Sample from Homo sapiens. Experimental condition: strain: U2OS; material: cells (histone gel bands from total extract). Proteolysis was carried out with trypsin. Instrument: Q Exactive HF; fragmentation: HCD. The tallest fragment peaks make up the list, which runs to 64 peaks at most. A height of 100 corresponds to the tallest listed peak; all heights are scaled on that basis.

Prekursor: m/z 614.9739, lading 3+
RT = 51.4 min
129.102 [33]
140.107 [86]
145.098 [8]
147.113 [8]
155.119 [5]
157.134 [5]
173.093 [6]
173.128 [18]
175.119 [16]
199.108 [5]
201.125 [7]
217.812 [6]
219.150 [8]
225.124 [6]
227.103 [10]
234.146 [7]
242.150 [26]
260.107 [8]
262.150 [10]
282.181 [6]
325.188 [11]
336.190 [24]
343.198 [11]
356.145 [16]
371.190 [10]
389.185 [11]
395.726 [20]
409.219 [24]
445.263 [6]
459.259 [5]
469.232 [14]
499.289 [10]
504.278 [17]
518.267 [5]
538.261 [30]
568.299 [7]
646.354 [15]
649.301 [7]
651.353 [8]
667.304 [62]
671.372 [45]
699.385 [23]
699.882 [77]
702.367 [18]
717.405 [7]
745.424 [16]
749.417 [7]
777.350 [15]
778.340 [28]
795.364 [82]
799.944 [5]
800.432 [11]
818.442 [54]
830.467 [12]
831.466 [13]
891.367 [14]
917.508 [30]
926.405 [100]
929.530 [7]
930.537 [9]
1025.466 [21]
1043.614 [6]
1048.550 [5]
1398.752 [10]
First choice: TAKGEK[Propionyl]FVMQEEFSR
ID confidence: high, 90%
Other contenders: -
PTMs: propionylation on K6 | Formula: C81H127N21O26S | Calculated mass: 1841.8982 Da | Mass error: +0.9 ppm | Explained intensity: 50% | Bond coverage: 10 of 14 | Precursor neutral mass: 1841.900 Da | Order not shown by the fragments: T1-A2, K3-K6
Assigned peaks: 145.098 a2, 173.093 b2, 175.119 y1, 260.107 int. MQ, 262.150 y2, 336.190 b6++, 371.190 int. GEK[Propionyl], 409.219 y3, 459.259 b8++, 499.289 int. KGEK[Propionyl], 538.261 y4, 667.304 y5, 671.372 b6, 777.350 y6-H2O, 778.340 y6-NH3, 795.364 y6, 800.432 b7-H2O, 818.442 b7, 917.508 b8, 926.405 y7, 1025.466 y8, 1048.550 b9